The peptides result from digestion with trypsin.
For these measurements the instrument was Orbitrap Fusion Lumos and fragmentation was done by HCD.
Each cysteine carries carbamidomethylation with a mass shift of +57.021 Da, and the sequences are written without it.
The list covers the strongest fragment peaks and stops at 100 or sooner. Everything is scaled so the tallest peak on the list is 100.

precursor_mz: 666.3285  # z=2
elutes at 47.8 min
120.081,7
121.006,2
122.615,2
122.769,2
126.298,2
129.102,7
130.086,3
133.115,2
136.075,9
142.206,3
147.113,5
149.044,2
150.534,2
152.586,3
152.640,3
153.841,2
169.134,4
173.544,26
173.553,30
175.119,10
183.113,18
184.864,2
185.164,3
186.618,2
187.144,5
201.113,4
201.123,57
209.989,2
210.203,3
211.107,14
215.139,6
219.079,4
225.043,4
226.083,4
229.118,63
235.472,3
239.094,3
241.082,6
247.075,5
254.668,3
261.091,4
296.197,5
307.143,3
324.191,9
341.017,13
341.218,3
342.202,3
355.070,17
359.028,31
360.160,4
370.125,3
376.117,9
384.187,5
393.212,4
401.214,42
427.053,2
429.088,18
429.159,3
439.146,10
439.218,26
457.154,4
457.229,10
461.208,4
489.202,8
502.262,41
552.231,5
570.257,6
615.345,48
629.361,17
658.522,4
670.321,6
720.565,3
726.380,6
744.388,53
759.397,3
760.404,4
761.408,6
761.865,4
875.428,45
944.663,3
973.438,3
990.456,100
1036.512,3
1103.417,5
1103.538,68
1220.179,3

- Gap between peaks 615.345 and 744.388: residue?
  The gap equals 129.043 and corresponds to glutamate (E), which has a residue mass of 129.043.

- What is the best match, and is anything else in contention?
  EVIDMELTPER
Conf.: confident

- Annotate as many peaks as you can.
  175.12 y(1), 187.14 int(LT-CO), 201.12 a(2), 211.11 b(2)-H2O, 215.14 int(LT), 219.08 int(DM-CO), 229.12 b(2), 247.08 int(DM), 261.09 int(ME), 324.19 b(3)-H2O, 342.20 b(3), 360.16 int(IDM), 376.12 int(DME), 384.19 y(3)-NH3, 401.21 y(3), 439.22 b(4)-H2O, 457.23 b(4), 489.20 int(IDME), 502.26 y(4), 570.26 b(5)-H2O, 615.35 y(5), 726.38 y(6)-H2O, 744.39 y(6), 875.43 y(7), 990.46 y(8), 1103.54 y(9)

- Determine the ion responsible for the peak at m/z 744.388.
  m/z 744.388 is identified as y(6), representing the last 6 residues (ELTPER), charge 1+.

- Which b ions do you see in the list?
  b2, b3 and b4.

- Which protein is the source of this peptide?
  E3 ubiquitin-protein ligase RNF213 (Rnf213, E9Q555), residues 2098 to 2108.

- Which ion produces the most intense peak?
  That's y(8) at m/z 990.456, in other words the last 8 residues (DMELTPER), charge 1+.